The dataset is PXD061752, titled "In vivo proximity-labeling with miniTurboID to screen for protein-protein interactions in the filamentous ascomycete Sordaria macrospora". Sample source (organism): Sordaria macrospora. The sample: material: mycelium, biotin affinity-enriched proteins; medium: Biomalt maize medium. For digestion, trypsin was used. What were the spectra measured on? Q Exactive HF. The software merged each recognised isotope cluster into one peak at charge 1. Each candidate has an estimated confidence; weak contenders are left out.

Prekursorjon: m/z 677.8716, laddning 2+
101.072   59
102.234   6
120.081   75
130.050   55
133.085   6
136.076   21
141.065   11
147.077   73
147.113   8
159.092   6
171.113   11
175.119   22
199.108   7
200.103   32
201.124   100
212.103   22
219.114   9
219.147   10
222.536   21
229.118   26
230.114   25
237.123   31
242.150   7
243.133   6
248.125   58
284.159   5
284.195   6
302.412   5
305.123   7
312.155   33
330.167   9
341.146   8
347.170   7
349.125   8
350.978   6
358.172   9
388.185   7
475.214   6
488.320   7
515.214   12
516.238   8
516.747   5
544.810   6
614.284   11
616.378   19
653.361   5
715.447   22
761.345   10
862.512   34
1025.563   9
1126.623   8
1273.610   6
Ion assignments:
- 175.119: y1 +R
- 488.320: y4 +SLL
- 616.378: y5 +Q
- 715.447: y6 +V
- 862.512: y7 +F
- 1025.563: y8 +Y
- 1126.623: y9 +T
- 229.118: b2 +DI
- 330.167: b3 +T
- 312.155: b3-H2O
- 475.214: b4-H2O
- 201.124: a2
- 101.072: Imm-Q
- 120.081: Imm-F
- 136.076: Imm-Y
Sequence: DITYFVQSLLR (firm, 99%)
Modified residues: none | Elemental formula: C63H99N15O18 | Precursor mass error: -0.4 ppm | Matched intensity: 46% | Bond coverage: 7 of 10 | Protein match: Actin-related protein 3 (SMACR_02441, A0A8S8ZND9) | Neutral mass: 1353.729 Da